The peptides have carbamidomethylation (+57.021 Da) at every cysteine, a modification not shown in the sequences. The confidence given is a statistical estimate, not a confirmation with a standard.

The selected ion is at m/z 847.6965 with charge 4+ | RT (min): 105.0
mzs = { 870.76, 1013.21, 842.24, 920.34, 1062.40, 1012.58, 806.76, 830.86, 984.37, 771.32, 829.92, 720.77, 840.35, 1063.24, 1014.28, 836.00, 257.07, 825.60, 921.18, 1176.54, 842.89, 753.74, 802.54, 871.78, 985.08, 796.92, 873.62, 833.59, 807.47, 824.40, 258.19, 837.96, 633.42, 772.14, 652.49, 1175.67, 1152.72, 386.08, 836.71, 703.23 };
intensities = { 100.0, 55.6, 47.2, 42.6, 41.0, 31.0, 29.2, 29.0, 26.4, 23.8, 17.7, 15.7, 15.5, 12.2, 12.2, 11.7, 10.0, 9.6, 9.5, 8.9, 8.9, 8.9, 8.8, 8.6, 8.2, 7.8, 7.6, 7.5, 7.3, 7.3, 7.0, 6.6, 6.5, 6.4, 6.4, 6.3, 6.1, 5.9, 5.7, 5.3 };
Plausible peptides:
  GAQEGADAAGPIGGIVGGAVGAATGTIGGILGVEDRPR	90%
Molecular formula: C143H239N45O50
Matched intensity: 57%
Bond coverage: 12 of 37
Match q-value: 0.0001
Source protein: DUF1236 domain-containing protein (BK022_06895, A0A1S1P7H2)
Organism: Methylorubrum extorquens
Labelled peaks:
257.07  b3
386.08  b4
633.42  b15^2
720.77  y14^2
771.32  y6 or b9
806.76  y16^2
842.24  y17^2
870.76  y18^2
920.34  y19^2
984.37  y21^2
1012.58  y22^2
1062.40  y23^2
1152.72  b14
1175.67  y26^2

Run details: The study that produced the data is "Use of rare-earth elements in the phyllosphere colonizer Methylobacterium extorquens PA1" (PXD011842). The sample material stems from Methylorubrum extorquens PA1. Experimental condition: strain: PA1; material: bacterial cells; setting: in planta (Arabidopsis thaliana phyllosphere). Peptides were generated by digestion with trypsin. Acquisition details: instrument Orbitrap Fusion, fragmentation HCD. The fragment scans are low resolution (about ±0.5 m/z).